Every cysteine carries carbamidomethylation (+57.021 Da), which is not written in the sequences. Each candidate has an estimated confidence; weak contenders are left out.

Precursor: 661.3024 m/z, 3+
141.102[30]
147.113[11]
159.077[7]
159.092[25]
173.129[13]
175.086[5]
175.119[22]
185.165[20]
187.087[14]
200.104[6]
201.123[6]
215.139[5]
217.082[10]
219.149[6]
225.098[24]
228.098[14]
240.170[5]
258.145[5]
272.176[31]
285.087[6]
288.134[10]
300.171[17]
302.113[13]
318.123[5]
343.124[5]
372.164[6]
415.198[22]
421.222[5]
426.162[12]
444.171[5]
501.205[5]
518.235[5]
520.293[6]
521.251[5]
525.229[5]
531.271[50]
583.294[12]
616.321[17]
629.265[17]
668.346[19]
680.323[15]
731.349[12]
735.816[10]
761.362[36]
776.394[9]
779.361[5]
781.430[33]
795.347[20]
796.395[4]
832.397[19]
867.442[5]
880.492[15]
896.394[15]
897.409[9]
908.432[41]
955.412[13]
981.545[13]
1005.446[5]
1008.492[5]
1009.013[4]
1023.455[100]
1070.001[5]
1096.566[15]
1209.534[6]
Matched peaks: 175.119 -> y1, 531.271 -> y4, 761.362 -> y6, 908.432 -> y7, 1023.455 -> y8, 1209.534 -> y9, 318.123 -> y2-NH3, 1005.446 -> y8-H2O, 415.198 -> internal-IWD, 159.092 -> imm(W)
Match: [+43.0058]-MPWAMIWDFTEPVCR
Match confidence: 0.90
Mods: carbamylation on the N-terminus | Molecular formula: C90H128N22O23S3 | Monoisotopic mass: 1980.8685 Da | Cleavages seen: 6 of 14 | Protein's organism: Homo sapiens | Order not fixed by the main ion series: M1-I6, T10-E11, P12-C14
Probably mixed in: SHFEQWGTLTDCVVM[+15.9949]R (3+), giving 225.098 -> b2, 372.164 -> b3, 421.222 -> y3, 501.205 -> b4, 520.293 -> y4, 629.265 -> b5, 680.323 -> y5, 795.347 -> y6, 896.394 -> y7

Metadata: Sampled organism(s): Homo sapiens. The sample: strain: LoVo. Proteins were subjected to digestion with trypsin. The fragments were produced by HCD.